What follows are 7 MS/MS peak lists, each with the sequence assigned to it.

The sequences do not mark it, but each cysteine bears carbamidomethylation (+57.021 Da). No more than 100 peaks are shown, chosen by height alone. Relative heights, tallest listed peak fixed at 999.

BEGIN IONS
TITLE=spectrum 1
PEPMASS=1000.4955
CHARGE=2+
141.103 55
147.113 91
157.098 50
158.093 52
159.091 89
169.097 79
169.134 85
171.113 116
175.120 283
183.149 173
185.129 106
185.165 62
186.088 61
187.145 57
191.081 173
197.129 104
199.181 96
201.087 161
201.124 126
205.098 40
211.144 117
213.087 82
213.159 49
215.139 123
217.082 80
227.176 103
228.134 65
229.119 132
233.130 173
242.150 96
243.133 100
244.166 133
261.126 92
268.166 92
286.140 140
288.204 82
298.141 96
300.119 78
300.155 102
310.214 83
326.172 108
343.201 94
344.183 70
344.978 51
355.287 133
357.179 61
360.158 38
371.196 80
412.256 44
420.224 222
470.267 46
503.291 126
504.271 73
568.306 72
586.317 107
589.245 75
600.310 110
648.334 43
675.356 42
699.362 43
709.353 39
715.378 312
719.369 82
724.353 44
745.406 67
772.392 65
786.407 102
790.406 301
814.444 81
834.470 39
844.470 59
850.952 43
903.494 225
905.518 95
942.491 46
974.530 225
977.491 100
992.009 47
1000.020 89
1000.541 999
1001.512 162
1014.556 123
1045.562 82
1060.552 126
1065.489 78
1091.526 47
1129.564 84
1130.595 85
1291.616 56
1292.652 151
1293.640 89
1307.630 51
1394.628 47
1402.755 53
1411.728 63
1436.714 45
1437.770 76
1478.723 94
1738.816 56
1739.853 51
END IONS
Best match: M[+15.9949]LPYWYDSIVPDLSAGR as its M+1 isotope (fairly high, 90%)
Annotated peaks: y1 = 175.120, y5 = 503.291, y7 = 715.378, y8 = 814.444, y10 = 1014.556, y11 = 1129.564, y12 = 1292.652, y13 = 1478.723, y15 = 1738.816, b2 = 261.126, y1-17 = 158.093, y6-18 = 600.310, b2-64 = 197.129, a2 = 233.130, imm. W = 159.091

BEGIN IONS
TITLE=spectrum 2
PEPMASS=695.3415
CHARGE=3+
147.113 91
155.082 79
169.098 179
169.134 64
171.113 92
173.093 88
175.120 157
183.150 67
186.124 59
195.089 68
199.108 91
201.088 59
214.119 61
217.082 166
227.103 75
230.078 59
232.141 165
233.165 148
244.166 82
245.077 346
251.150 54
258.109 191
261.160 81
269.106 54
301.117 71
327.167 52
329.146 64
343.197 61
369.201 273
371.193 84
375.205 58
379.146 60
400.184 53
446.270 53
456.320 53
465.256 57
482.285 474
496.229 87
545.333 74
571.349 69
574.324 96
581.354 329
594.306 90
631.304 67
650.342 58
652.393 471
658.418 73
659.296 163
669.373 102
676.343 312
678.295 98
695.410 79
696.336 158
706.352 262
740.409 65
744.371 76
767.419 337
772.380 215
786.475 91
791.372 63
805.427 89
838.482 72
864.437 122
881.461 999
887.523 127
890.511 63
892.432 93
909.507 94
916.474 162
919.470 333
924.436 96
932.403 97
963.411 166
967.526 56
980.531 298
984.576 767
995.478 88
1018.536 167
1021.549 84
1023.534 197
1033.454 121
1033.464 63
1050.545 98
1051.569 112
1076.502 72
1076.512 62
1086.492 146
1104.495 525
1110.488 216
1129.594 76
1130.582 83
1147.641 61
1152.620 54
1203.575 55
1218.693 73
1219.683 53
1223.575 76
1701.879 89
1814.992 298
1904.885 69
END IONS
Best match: GPFGHYICTAVNDAVLHGR (high, 99%)
Precursor error: -1.5 ppm
Annotated peaks: y1 = 175.120, y2 = 232.141, y3 = 369.201, y4 = 482.285, y5 = 581.354, y6 = 652.393, y7 = 767.419, y8 = 881.461, y9 = 980.531, y10 = 1051.569, y11 = 1152.620, b2 = 155.082, b5 = 496.229, b6 = 659.296, b7 = 772.380, b8 = 932.403, b9 = 1033.454, b10 = 1104.495, b11 = 1203.575, y4-17 = 465.256, y7-18^2+ = 375.205, y8-17 = 864.437, b10-18 = 1086.492, a6 = 631.304, a10 = 1076.502, int NDA = 301.117, int VND = 329.146, int AVND = 400.184

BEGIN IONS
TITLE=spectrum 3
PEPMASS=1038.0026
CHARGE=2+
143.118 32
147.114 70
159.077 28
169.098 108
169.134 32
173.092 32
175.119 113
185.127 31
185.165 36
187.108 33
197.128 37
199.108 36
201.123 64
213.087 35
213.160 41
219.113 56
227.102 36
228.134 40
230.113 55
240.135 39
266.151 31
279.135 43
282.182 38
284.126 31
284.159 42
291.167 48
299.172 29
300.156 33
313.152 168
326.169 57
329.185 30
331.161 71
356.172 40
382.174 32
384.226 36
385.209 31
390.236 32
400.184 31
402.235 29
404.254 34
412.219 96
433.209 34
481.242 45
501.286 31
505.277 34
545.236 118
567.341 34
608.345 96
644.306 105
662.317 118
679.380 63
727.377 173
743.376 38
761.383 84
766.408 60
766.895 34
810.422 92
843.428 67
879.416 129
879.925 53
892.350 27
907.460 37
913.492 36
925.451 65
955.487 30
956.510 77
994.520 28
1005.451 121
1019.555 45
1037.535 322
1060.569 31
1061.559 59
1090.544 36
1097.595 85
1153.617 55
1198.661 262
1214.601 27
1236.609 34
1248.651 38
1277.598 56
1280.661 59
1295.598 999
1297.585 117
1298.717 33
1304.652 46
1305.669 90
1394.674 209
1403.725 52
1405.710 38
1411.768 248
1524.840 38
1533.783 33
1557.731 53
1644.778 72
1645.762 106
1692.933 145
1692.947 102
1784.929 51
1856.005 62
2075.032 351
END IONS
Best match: TGATVSYVPTGDDMAGFIGSK as its M+1 isotope (fairly high, 90%)
Annotated peaks: y1 = 147.114, y3 = 291.167, y4 = 404.254, y6 = 608.345, y7 = 679.380, y8 = 810.422, y9 = 925.451, y13 = 1295.598, y14 = 1394.674, y15 = 1557.731, y16 = 1644.778, b2 = 159.077, b3 = 230.113, b4 = 331.161, y13-18 = 1277.598, b4-18 = 313.152, b5-18 = 412.219, b7-18 = 662.317, b8-18 = 761.383, int GATV = 329.185

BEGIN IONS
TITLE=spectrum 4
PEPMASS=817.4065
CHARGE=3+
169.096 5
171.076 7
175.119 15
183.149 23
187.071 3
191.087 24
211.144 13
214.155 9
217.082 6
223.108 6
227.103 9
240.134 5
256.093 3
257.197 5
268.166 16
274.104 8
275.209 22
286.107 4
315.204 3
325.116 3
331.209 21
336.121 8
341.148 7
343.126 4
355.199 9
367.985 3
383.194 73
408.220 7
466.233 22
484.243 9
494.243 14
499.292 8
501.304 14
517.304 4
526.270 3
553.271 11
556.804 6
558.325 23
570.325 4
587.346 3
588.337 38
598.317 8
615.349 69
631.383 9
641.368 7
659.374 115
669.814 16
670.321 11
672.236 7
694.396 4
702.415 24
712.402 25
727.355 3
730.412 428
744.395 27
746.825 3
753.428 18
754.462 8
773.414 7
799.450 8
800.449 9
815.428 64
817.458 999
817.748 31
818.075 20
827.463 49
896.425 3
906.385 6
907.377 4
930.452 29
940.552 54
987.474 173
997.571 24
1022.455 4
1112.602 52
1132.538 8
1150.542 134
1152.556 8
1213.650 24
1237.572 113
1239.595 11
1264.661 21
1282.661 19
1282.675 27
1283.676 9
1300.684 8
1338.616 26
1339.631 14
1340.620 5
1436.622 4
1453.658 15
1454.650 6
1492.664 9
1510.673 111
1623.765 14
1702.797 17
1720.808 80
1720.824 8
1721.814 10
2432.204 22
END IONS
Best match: K[+14.0157]ATTTAAAPLGDTSYGDAEGGPEKK (fairly high, 85%)
Precursor error: +0.2 ppm
Annotated peaks: y2 = 275.209, y4 = 501.304, y5 = 558.325, y6 = 615.349, y7 = 744.395, y8 = 815.428, y8^2+ = 408.220, y9 = 930.452, y10 = 987.474, y10^2+ = 494.243, y11 = 1150.542, y12 = 1237.572, y13 = 1338.616, y13^2+ = 669.814, y14 = 1453.658, y15 = 1510.673, y16 = 1623.765, y17 = 1720.808, y18^2+ = 896.425, b2 = 214.155, b3 = 315.204, b5 = 517.304, b6 = 588.337, b7 = 659.374, b8 = 730.412, b9 = 827.463, b10 = 940.552, b11 = 997.571, b11^2+ = 499.292, b12 = 1112.602, b12^2+ = 556.804, b13 = 1213.650, b14 = 1300.684, b24^2+ = 1152.556, y2-18 = 257.197, y6-17 = 598.317, y11-18 = 1132.538, y14-17 = 1436.622, y15-18 = 1492.664, y15-18^2+ = 746.825, y17-18 = 1702.797, b6-18 = 570.325, b7-18 = 641.368, b8-18 = 712.402, b14-18 = 1282.661, a7 = 631.383, a8 = 702.415, int AP = 169.096, int PL-28 = 183.149, int DA = 187.071, int PL = 211.144, int DT = 217.082, int PE = 227.103, int AAP = 240.134, int GDT-18 = 256.093, int PLG = 268.166, int GDT = 274.104, int YGD = 336.121, int EGGP = 341.148, int PEK = 355.199, int PLGD = 383.194, int PLGDT = 484.243, y13^2+ 13C = 670.321, b14-18 13C = 1283.676, y13 13C = 1339.631, y14 13C = 1454.650, y17 13C = 1721.814

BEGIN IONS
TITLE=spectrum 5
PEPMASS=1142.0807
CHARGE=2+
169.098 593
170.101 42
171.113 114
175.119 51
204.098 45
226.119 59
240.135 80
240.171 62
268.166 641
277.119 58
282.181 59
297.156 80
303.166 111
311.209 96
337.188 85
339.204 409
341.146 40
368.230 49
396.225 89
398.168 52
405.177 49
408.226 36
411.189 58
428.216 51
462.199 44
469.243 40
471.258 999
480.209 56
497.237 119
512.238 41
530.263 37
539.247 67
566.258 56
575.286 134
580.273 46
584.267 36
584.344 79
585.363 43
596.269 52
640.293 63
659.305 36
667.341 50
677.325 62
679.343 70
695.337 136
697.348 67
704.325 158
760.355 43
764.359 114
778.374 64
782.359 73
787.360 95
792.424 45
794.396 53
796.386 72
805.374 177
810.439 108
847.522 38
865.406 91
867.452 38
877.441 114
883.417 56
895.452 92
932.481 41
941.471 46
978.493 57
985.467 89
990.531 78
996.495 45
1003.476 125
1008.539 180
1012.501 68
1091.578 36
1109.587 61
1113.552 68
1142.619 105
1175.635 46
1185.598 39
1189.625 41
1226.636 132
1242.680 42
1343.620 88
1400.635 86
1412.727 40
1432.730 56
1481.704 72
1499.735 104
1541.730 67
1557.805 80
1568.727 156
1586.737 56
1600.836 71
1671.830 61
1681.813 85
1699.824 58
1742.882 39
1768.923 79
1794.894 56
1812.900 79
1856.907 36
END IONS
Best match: FEQGLETPTPDGAGVSIIPAVAGG (high, 99%)
Precursor error: +1.7 ppm
Annotated peaks: y3 = 204.098, y4 = 303.166, y6 = 471.258, y7 = 584.344, b2 = 277.119, b3 = 405.177, b4 = 462.199, b5 = 575.286, b6 = 704.325, b7 = 805.374, b9 = 1003.476, b13 = 1343.620, b14 = 1400.635, b16 = 1586.737, b17 = 1699.824, b18 = 1812.900, b7-18 = 787.360, b9-18 = 985.467, b15-18 = 1481.704, b16-18 = 1568.727, b17-18 = 1681.813, b18-18 = 1794.894, a17 = 1671.830, int PAV = 268.166, int IPA = 282.181, int PAVA = 339.204, int PDGA = 341.146, int PAVAG = 396.225, int PDGAG = 398.168, int PTPD = 411.189, int EQGL = 428.216, int PDGAGV = 497.237, int PTPDGA = 539.247

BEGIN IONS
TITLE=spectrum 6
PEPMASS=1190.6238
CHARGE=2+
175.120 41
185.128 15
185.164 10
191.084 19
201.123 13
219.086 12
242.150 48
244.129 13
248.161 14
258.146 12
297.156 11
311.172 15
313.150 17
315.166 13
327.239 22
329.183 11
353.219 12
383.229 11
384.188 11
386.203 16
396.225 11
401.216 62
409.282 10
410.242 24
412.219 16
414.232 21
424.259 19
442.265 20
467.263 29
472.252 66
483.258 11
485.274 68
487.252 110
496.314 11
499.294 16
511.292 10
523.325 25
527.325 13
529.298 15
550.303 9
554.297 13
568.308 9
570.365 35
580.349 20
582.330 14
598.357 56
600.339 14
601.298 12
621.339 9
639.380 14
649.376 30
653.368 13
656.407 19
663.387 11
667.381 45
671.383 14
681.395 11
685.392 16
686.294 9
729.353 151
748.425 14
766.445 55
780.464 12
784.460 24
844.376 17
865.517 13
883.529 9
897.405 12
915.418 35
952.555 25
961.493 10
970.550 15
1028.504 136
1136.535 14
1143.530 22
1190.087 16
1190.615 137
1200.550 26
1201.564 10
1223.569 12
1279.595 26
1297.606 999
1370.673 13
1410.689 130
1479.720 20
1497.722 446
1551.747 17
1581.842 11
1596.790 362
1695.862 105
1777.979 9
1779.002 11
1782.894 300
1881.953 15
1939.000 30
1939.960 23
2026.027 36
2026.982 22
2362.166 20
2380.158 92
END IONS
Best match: AIGLSGVSVVSLPGDIADQEAPER (high, 99%)
Precursor error: +2.0 ppm
Annotated peaks: y1 = 175.120, y3 = 401.216, y4 = 472.252, y5 = 601.298, y6 = 729.353, y7 = 844.376, y8 = 915.418, y9 = 1028.504, y10 = 1143.530, y11 = 1200.550, y12 = 1297.606, y13 = 1410.689, y14 = 1497.722, y15 = 1596.790, y16 = 1695.862, y17 = 1782.894, y18 = 1881.953, y19 = 1939.000, y20 = 2026.027, b2 = 185.128, b3 = 242.150, b5 = 442.265, b6 = 499.294, b7 = 598.357, b8 = 685.392, b9 = 784.460, b10 = 883.529, b11 = 970.550, y3-17 = 384.188, y8-18 = 897.405, y12-18 = 1279.595, y14-18 = 1479.720, b5-18 = 424.259, b7-18 = 580.349, b8-18 = 667.381, b9-18 = 766.445, b10-18 = 865.517, b11-18 = 952.555, a7 = 570.365, int LS = 201.123, int SGV = 244.129, int GLS = 258.146, int GLSG = 315.166

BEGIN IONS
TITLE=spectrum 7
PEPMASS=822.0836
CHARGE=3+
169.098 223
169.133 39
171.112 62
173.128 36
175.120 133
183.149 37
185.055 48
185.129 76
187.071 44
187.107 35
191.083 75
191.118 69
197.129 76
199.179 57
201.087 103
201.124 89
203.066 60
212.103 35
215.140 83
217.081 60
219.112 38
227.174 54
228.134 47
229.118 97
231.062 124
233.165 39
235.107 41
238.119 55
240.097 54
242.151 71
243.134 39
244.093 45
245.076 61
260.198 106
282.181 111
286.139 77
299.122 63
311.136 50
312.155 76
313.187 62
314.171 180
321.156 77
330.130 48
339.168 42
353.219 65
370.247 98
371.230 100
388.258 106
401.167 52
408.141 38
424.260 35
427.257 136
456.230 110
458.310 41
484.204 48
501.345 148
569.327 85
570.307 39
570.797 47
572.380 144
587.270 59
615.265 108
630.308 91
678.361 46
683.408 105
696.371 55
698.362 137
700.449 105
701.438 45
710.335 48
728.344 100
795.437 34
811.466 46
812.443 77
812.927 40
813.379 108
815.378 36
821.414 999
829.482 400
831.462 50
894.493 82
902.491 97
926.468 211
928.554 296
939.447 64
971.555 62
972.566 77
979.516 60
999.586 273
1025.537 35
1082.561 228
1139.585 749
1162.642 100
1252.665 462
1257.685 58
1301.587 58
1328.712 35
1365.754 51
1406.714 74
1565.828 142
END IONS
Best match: DDVDGLLSELDEYAVEQALQIK as its M+1 isotope (fairly high, 90%)
Annotated peaks: y2 = 260.198, y3 = 388.258, y4 = 501.345, y5 = 572.380, y6 = 700.449, y7 = 829.482, y8 = 928.554, y9 = 999.586, y10 = 1162.642, y12 = 1406.714, b2 = 231.062, b3 = 330.130, b6 = 615.265, b7 = 728.344, b8 = 815.378, b12 = 1301.587, y3-18 = 370.247, y3-17 = 371.230, y6-17 = 683.408, y7-18 = 811.466, y7-17 = 812.443, b7-18 = 710.335, a2 = 203.066, a6 = 587.270, int DGL = 286.139, int QAL = 313.187, int DEY = 408.141

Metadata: Taxon: Streptomyces rimosus subsp. rimosus. Proteolysis: trypsin. Which instrument? Q Exactive HF. These are deconvoluted peaks, so an ion of higher charge, the precursor included, can appear at its 1+ m/z.